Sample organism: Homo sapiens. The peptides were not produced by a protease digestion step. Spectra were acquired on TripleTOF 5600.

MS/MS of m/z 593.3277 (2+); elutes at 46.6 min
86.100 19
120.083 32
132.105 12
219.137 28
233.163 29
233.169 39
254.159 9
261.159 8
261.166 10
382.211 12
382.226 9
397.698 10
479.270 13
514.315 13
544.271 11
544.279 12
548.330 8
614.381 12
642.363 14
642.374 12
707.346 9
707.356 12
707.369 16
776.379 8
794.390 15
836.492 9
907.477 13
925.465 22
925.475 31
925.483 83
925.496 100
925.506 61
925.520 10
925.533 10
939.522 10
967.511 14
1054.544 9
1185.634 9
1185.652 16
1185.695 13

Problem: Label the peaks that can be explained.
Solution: {"y2": 219.14, "y5": 544.28, "y8": 925.50, "b2": 261.16, "b4": 514.32, "b5": 642.37, "b7": 836.49, "b8": 967.51, "b9": 1054.54, "y8-H2O": 907.48, "a2": 233.16, "a5": 614.38, "a8": 939.52, "precursor": 1185.65, "internal-PRQP": 479.27, "internal-PRQPPM": 707.37, "immonium F": 120.08}

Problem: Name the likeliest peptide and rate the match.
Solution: {"FLPRQPPMSL": "99%"}